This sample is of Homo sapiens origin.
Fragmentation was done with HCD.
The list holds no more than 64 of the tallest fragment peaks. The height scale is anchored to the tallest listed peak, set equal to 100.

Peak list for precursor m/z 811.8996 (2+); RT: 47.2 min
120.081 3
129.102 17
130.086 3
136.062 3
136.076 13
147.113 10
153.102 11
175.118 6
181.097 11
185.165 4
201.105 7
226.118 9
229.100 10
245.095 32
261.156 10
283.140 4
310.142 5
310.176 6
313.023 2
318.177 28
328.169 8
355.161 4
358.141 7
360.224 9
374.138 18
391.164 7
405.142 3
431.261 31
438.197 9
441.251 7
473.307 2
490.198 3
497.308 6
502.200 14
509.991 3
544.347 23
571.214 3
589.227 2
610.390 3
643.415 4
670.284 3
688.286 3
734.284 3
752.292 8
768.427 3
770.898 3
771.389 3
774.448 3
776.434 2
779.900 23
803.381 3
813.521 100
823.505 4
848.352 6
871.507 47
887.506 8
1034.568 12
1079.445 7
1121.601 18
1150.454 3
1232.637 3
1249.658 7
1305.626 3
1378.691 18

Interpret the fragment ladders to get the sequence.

Neutral mass 1621.785 Da (precursor m/z 811.8996, 2+).

y series, read from the C-terminus, beginning at water plus a proton (19.018):
y1 147.113: +128.095 = K
y2 261.156: +114.043 = N
y3 318.177: +57.021 = G
y4 431.261: +113.084 = L/I
y5 544.347: +113.086 = L/I
y6 643.415: +99.068 = V
y7 774.448: +131.033 = M
y8 871.507: +97.059 = P
y9 1034.568: +163.061 = Y
y10 1121.601: +87.033 = S
y11 1249.658: +128.057 = Q
y12 1378.691: +129.033 = E
How far from the last y ion to MH+? 244.10 = a gap consistent with M(+15.99) + P

Stepping through the b ions from the N-terminus, beginning from a proton (1.007):
b2 245.095: +244.088 = a gap consistent with D + E, or M(+15.99) + P
b3 374.138: +129.043 = E
b4 502.200: +128.062 = Q
b5 589.227: +87.027 = S
b6 752.292: +163.065 = Y
b? 1079.445: +327.153 = an open gap
b? 1305.626: +226.181 = perhaps L/I + L/I
Subtract the last b ion from the whole peptide (MH+, less water): 299.16 = a gap consistent with L/I + W

Putting the steps together: (244.088 Da)EQSYPMVLLGNK. This is not a full sequence. L is written for L/I.

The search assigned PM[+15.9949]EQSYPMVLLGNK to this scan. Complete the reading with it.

Gap 244.088 -> PM[+15.9949] (244.088)
Its calculated mass is 1621.784 Da, and the precursor gives 1621.785.

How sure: firm, 99%
Peaks accounted for: 129.10 (y(1)-H2O+), 130.09 (y(1)-NH3+), 136.08 (Imm-Y), 147.11 (y(1)+), 181.10 (b(2)-CH4SO+), 201.11 (internal PM-CO), 229.10 (internal PM), 245.10 (b(2)+), 261.16 (y(2)+), 310.14 (b(3)-CH4SO+), 318.18 (y(3)+), 328.17 (internal PMV), 374.14 (b(3)+), 405.14 (internal M[+15.9949]EQ), 431.26 (y(4)+), 438.20 (b(4)-CH4SO+), 441.25 (internal PMVL), 502.20 (b(4)+), 544.35 (y(5)+), 571.21 (b(5)-H2O+), 589.23 (b(5)+), 643.42 (y(6)+), 734.28 (b(6)-H2O+), 752.29 (b(6)+), 774.45 (y(7)+), 779.90 (prec-CH4SO++), 803.38 (prec-NH3++), 871.51 (y(8)+), 1034.57 (y(9)+), 1079.45 (b(9)+), 1121.60 (y(10)+), 1232.64 (y(11)-NH3+), 1249.66 (y(11)+), 1305.63 (b(11)+), 1378.69 (y(12)+)